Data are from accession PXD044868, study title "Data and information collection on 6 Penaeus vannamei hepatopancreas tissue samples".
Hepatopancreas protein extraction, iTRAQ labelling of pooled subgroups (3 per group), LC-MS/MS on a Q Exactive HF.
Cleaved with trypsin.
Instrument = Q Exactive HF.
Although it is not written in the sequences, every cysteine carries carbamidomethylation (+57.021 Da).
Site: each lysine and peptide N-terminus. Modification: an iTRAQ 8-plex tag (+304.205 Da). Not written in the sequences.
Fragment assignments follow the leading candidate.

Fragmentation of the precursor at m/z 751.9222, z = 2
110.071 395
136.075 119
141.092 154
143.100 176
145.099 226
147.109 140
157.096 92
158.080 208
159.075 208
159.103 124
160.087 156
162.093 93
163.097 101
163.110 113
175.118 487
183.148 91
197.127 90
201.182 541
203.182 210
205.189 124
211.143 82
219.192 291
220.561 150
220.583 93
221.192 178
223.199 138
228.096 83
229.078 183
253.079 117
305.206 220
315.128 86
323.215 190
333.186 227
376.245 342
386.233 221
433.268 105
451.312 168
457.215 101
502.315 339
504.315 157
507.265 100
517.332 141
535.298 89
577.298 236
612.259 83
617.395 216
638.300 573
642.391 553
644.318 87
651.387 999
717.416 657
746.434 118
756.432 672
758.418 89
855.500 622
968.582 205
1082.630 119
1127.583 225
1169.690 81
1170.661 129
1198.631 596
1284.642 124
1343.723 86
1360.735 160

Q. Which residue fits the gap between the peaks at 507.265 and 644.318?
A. That is a gap of 137.053, so it matches histidine (H) (residue mass 137.059).

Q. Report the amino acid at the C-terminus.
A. The residue is arginine (R).

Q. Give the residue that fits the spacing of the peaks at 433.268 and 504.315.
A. Delta = 71.047; match: alanine (A) (residue mass 71.037).

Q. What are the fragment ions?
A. y1 = 175.12; y4 = 507.27; y5 = 644.32; y10 = 1127.58; b1 = 376.25; b2 = 433.27; b3 = 504.32; b4 = 617.40; b5 = 746.43; imm H = 110.07

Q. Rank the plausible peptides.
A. AGALEIHAFNR 99%

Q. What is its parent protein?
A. Putative spectrin beta chain, non-erythrocytic 2 isoform X1 (C7M84_022168, A0A423U7J3), residues 2306 to 2316; it is shared, with other genes numbering 1.

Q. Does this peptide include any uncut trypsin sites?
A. No site was missed.

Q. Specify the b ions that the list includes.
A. b1, b2, b3, b4 and b5.